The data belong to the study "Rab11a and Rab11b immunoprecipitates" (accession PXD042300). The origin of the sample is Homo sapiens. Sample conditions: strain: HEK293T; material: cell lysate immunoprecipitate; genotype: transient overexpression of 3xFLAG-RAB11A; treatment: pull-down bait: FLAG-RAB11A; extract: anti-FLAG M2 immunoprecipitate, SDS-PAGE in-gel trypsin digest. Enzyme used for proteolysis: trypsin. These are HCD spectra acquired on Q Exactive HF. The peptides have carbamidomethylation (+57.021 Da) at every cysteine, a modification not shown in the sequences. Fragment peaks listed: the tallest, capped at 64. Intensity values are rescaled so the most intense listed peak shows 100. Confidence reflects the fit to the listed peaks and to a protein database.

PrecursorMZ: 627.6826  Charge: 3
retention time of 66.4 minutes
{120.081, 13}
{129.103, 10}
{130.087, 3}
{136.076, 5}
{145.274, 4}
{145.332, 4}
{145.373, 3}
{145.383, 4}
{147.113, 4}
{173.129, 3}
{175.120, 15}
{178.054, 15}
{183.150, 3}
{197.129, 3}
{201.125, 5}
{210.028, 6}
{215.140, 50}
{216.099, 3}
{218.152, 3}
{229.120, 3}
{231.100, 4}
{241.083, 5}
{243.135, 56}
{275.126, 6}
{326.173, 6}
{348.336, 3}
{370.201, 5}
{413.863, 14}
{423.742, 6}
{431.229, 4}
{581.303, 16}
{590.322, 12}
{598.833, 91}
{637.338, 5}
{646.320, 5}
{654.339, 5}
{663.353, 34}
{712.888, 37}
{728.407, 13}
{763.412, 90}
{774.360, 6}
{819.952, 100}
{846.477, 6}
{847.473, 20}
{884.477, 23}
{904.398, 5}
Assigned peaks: y1 +R = 175.120 | y7 = 728.407 | y11^2 = 598.833 | y12^2 +E = 663.353 | y13^2 +V = 712.888 | y14^2 +T = 763.412 | y15^2 +I = 819.952 | y16^2 +E = 884.477 | b2 +IE = 243.135 | y11-NH3^2 = 590.322 | a2 = 215.140 | internal-TV-CO = 173.129 | internal-TV = 201.125 | internal-SQ = 216.099 | internal-VE = 229.120 | internal-VEP = 326.173
Interpretation: IEITVEPSQRPGTAINR [99%]
Mods: none
Chemical formula: C80H137N25O27
Mass error: +7.6 ppm
Share of listed intensity explained: 74%
Bond coverage: 8 of 16
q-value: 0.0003
Source protein: TGF-beta-activated kinase 1 and MAP3K7-binding protein 3 (TAB3, Q8N5C8)
Protein positions: 366-382
Organism: Homo sapiens
Residues the ladder does not order: P7-R10, P11-N16